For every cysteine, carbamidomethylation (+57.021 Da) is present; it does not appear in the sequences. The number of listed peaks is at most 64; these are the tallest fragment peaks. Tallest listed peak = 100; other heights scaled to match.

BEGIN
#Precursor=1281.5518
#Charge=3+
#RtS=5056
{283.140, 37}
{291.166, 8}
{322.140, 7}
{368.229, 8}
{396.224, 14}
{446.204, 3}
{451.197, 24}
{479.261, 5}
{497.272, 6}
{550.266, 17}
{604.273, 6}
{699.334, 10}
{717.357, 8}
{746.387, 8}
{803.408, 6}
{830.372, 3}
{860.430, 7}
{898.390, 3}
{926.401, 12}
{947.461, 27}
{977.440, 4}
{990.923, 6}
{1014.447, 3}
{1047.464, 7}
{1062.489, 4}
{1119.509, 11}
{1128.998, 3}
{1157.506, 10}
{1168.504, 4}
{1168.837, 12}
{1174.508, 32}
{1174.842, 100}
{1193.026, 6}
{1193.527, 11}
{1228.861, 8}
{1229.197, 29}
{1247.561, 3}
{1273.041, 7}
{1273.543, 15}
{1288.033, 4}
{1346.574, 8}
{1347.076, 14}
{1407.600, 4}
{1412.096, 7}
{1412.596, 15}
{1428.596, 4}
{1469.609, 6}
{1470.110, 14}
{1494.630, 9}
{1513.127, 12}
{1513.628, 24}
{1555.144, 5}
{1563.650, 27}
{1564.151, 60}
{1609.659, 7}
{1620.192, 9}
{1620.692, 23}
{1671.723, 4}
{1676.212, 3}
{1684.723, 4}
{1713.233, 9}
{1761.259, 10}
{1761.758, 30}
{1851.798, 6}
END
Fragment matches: 291.17 (y3), 451.20 (y4), 550.27 (y5), 746.39 (y7), 803.41 (y8), 860.43 (y9), 947.46 (y10), 1062.49 (y11), 1119.51 (y12), 1247.56 (y13), 1407.60 (y14), 1494.63 (y15), 1609.66 (y16), 1851.80 (y19), 926.40 (y19²⁺), 990.92 (y20²⁺), 1047.46 (y21²⁺), 1129.00 (y22²⁺), 1157.51 (y23²⁺), 1193.03 (y24²⁺), 1273.04 (y25²⁺), 1346.57 (y26²⁺), 1412.10 (y27²⁺), 1469.61 (y28²⁺), 1513.13 (y29²⁺), 1563.65 (y30²⁺), 1620.19 (y31²⁺), 1761.26 (y34²⁺), 1174.51 (y34³⁺), 1228.86 (y35³⁺), 322.14 (b3), 604.27 (b6), 717.36 (b7), 1555.14 (y30-NH3²⁺), 283.14 (int. PGQ), 396.22 (int. PGQI), 446.20 (int. YPGQ), 497.27 (int. PGQIT), 1174.84 (y34³⁺ M+1), 1193.53 (y24²⁺ M+1), 1229.20 (y35³⁺ M+1), 1273.54 (y25²⁺ M+1), 1347.08 (y26²⁺ M+1), 1412.60 (y27²⁺ M+1), 1470.11 (y28²⁺ M+1), 1513.63 (y29²⁺ M+1), 1564.15 (y30²⁺ M+1), 1620.69 (y31²⁺ M+1), 1761.76 (y34²⁺ M+1)
Possible identities:
#1 SAYPGQITSN(deam)MFCAGYLEGGKDSCQGDSGGPVVCSGK (prob. 98%)
Modifications: deamidation on N10 | Bonds covered: 28 of 36 | From protein: Serine protease 1 (PRSS1, P00760) | Residues: 173-209 | Organism: Bos taurus | Neutral mass: 3841.634 Da

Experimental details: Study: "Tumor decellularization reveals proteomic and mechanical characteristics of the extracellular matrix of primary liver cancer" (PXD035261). The specimen is from Homo sapiens. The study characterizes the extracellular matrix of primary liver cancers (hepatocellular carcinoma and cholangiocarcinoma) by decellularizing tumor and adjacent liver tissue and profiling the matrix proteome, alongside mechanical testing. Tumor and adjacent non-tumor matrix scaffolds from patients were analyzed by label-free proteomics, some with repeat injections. Digestion protease: trypsin. Instrument and fragmentation method: Orbitrap Fusion Lumos, HCD.